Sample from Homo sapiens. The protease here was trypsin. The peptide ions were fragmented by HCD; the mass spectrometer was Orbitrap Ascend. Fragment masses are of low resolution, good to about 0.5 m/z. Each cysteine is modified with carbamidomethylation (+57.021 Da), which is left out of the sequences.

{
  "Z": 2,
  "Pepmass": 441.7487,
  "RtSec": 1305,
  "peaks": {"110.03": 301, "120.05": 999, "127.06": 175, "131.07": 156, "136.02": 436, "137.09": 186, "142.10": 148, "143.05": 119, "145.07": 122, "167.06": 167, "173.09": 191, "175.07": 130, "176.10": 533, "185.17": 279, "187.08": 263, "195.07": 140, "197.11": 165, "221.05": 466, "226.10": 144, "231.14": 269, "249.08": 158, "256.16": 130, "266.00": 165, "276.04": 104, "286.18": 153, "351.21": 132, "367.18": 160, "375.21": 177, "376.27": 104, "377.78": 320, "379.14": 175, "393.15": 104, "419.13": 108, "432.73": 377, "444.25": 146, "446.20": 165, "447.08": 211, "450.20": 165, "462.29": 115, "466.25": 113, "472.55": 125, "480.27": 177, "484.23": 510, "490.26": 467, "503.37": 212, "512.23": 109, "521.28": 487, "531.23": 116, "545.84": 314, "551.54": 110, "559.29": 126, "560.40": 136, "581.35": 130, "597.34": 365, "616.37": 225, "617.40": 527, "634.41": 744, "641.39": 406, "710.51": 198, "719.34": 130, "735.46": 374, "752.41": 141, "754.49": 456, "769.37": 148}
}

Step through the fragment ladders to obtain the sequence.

With a charge of 2+, the precursor at m/z 441.7487 amounts to 881.483 Da as a neutral molecule.

y ions: C-terminus first, starting mass water plus a proton (19.018):
y ion 256.16: +237.14 = a stretch that the mass alone does not identify
y ion 393.15: +136.99 = H
y ion 450.20: +57.05 = G
y ion 521.28: +71.08 = A
y ion 634.41: +113.13 = L/I
y ion 735.46: +101.05 = T
Taking the last y ion from MH+ leaves 147.03 = F

b series | from N-terminus | start H+ (1.007):
b2 249.08: +248.07 = tentatively F + T, or M(+15.99) + T, order unknown
b ion 490.26: +241.18 = tentatively K/Q + L/I, order unknown
From the last b ion to the whole peptide (MH+ - H2O): 374.22 = a stretch that the mass alone does not identify

That gives FTLAGH{237.14}; these steps do not settle the rest. L = Leu or Ile.

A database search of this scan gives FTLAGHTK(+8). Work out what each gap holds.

237.14 Da is TK(+8), whose residues add up to 237.157.
Peptide mass: 881.485 Da (calculated).

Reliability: near certain
Ions assigned:
  256.16 y2
  393.15 y3
  450.20 y4
  521.28 y5
  634.41 y6
  735.46 y7
  249.08 b2
  490.26 b5
  375.21 y3-H2O
  231.14 b2-H2O
  221.05 a2
  432.73 p-H2O^2+
  110.03 Imm-H